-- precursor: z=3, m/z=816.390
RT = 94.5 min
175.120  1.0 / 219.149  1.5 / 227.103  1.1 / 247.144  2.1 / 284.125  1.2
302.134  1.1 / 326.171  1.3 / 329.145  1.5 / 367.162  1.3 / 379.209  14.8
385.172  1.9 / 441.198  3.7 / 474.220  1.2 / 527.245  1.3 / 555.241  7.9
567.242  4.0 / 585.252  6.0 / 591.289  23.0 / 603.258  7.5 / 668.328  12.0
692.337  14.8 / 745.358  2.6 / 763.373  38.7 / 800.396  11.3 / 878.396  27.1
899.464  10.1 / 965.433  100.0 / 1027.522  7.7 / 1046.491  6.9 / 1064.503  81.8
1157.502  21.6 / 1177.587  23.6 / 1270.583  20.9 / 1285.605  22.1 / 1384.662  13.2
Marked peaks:
ion	m/z
y1	175.120
EP internal	227.103
TEA-H2O internal	284.125
TEA internal	302.134
PEV internal	326.171
VDN internal	329.145
y3	379.209
b4-H2O	385.172
PEVD internal	441.198
b5	474.220
PEVDN internal	555.241
b6-H2O	585.252
y5	591.289
b6	603.258
PEVDNL internal	668.328
y6	692.337
y7-H2O	745.358
y7	763.373
y8	878.396
y9	965.433
y10-H2O	1046.491
y10	1064.503
b11	1157.502
y11	1177.587
b12	1270.583
Interpretation: ATTEAEPEVDNLLVSDATPDGFR
Match confidence: near certain, 98%
Modifications: none
Monoisotopic mass: 2446.1500 Da
Share of listed intensity explained: 85%
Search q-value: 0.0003
Protein match: Isoform 2 of Tenascin (TNC, P24821-2)
Location: 1160-1182
Organism: Homo sapiens
Order not fixed by the main ion series: A1-A5, P7-N11, P19-D20, G21-F22

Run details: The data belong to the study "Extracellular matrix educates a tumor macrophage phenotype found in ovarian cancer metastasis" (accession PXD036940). Species: Homo sapiens. The study asks whether the tumor extracellular matrix directly educates tumor-associated macrophage phenotypes in ovarian cancer omental metastasis. Patient metastatic tissues were decellularized, and their ECM composition was profiled by ECM-focused proteomics; these profiles were grouped into ECM composition groups and related to disease score and immune cell counts. Monocytes were then cultured on the decellularized tissues. The sample: clinical group: ovarian cancer metastasis; extract: ECM enrichment, urea solubilization, trypsin digest. Proteins were cut into peptides with trypsin. The mass spectrometer was Q Exactive.